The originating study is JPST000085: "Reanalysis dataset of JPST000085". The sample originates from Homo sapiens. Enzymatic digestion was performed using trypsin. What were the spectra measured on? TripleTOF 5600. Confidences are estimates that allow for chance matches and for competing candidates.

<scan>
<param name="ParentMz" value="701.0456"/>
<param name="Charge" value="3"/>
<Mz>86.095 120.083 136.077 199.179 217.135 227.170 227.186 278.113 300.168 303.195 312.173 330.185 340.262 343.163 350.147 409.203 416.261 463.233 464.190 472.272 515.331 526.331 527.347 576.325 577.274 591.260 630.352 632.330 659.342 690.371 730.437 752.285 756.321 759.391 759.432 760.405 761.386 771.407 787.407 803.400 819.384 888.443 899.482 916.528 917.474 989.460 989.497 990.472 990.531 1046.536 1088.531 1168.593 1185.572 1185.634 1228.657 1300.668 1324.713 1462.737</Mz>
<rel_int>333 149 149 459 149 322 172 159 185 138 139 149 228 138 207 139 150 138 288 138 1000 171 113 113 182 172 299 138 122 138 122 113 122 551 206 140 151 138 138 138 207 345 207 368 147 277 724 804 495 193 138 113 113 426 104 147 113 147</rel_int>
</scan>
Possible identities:
  LILLWYNPVTEEDVQLR (almost certain)
Precursor mass error: -5.0 ppm
Source protein: Condensin complex subunit 3 (NCAPG, Q9BPX3)
Position in protein: 733-749
Organism: Homo sapiens
Measured neutral mass: 2100.115 Da
Order not shown by the fragments: L4-W5, Y6-N7, P8-V9, Q15-R17
Peaks accounted for: {"86.095": "imm(L/I)", "136.077": "imm(Y)", "199.179": "a2", "278.113": "internal YN", "340.262": "b3", "343.163": "internal DVQ", "416.261": "y3", "463.233": "internal LWY", "464.190": "internal WYN", "515.331": "y4", "577.274": "internal LWYN", "630.352": "y5", "759.391": "y6", "888.443": "y7", "916.528": "b7", "989.497": "y8", "1168.593": "y10-NH3", "1185.634": "y10", "1324.713": "b11-H2O", "1462.737": "y12"}